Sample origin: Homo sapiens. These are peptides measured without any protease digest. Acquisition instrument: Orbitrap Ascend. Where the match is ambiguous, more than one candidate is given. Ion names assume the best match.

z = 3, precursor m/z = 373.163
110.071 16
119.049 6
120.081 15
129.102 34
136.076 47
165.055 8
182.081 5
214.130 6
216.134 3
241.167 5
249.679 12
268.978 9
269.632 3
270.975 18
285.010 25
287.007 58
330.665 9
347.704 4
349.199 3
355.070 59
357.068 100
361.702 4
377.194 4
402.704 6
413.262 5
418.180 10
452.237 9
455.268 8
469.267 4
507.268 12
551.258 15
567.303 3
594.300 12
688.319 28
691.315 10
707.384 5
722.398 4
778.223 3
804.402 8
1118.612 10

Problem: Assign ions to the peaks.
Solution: Imm-H 110.071 | Imm-Y 136.076 | y1 182.081 | b2 214.130 | a3 349.199 | b3 377.194 | b7^2 418.180 | b5 551.258 | b6 688.319

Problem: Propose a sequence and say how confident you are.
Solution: RGYSSHM(+15.99)TY
Reliability: confident, 99%
Other contenders: none in contention
Likely interfering peptide: RKQLSGQRF/3 at m/z 373.88, with b3 413.262 | y4 507.268 | y5 594.300 | y6 707.384